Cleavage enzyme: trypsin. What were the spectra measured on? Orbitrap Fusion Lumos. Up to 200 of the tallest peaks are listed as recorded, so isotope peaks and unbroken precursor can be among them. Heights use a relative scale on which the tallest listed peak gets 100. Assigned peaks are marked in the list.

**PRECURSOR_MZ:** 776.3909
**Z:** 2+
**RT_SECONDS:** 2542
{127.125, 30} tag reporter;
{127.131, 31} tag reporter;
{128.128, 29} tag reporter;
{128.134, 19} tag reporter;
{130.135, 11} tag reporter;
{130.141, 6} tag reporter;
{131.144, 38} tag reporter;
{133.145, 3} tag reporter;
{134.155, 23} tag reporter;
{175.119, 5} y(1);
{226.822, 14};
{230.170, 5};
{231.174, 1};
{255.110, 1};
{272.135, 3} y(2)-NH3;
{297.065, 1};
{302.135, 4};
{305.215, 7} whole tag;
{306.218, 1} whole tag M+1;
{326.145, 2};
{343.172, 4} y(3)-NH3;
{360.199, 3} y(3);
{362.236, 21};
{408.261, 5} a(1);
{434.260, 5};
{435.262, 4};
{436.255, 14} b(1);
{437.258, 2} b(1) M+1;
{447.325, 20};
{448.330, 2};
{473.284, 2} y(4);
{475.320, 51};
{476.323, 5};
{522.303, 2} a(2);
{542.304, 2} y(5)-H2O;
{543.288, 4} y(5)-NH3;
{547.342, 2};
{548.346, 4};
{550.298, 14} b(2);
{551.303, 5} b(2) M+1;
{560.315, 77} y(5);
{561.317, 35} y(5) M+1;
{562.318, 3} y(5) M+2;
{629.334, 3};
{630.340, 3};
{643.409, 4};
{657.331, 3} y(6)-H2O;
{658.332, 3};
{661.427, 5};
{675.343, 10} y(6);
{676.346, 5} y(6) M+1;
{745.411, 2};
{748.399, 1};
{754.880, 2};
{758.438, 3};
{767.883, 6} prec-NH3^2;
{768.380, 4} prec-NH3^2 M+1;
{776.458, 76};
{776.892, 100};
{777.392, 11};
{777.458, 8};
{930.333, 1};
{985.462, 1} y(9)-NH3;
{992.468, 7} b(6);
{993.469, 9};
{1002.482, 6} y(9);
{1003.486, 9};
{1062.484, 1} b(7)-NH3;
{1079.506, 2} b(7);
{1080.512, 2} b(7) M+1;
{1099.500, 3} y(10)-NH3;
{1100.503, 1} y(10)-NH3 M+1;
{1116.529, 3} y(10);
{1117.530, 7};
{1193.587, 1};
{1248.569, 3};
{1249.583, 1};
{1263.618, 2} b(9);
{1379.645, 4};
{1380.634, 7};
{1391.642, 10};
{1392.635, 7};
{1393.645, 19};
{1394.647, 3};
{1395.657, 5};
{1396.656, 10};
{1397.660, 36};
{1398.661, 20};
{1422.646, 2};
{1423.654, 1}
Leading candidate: (tmtpro)-MNPETN(deam)SIANR [0.98]
Precursor mass error: -0.7 ppm; Intensity explained: 46%; Bonds covered: 8 of 10; Observed mass: 1550.767 Da